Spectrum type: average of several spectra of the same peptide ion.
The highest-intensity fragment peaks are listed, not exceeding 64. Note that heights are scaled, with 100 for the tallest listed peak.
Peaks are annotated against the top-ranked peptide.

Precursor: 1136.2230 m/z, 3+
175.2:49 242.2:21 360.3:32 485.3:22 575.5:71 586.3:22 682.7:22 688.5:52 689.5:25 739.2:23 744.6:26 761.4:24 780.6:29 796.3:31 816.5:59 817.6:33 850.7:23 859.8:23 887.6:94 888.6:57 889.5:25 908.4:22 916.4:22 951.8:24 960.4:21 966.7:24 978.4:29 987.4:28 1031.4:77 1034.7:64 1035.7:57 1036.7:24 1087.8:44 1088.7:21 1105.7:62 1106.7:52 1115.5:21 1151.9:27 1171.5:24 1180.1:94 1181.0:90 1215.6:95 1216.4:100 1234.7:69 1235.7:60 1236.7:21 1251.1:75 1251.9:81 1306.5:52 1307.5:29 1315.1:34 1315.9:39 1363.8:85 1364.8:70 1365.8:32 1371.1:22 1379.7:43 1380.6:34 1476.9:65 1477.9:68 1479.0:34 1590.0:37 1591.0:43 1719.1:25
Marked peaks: 175.2 -> y1; 360.3 -> y3; 485.3 -> b6-H2O; 575.5 -> y5; 682.7 -> y12 2+; 688.5 -> y6; 689.5 -> y6 M+1; 739.2 -> y13 2+; 744.6 -> b16-H2O 2+; 761.4 -> b8-H2O; 816.5 -> y7; 817.6 -> y7 M+1; 859.8 -> y15 2+; 887.6 -> y8; 888.6 -> y8 M+1; 916.4 -> y16 2+; 951.8 -> y17 2+; 960.4 -> b10-H2O; 978.4 -> b10; 987.4 -> y18 2+; 1034.7 -> y9; 1105.7 -> y10; 1106.7 -> y10 M+1; 1180.1 -> y22 2+; 1215.6 -> y23 2+; 1234.7 -> y11; 1235.7 -> y11 M+1; 1251.1 -> y24 2+; 1251.9 -> b25-H2O 2+; 1315.1 -> y25 2+; 1363.8 -> y12; 1364.8 -> y12 M+1; 1379.7 -> y26 2+; 1476.9 -> y13; 1477.9 -> y13 M+1; 1590.0 -> y14; 1591.0 -> y14 M+1
Best candidate: GTDDGGM(ox)EQAAGQLSAALQLLEEAFAQLSQGKR 99%
Mods: oxidation on M7 | Molecular formula: C142H232N42O53S | Theoretical neutral mass: 3405.6471 Da | Explained intensity: 65% | Bonds covered: 21 of 32 | Stretches of unproven order: G1-M7, G12-S15, S29-Q30, G31-K32

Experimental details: Origin (species): Zea mays. The fragmentation method was HCD. Fragment m/z values are accurate only to about 0.5.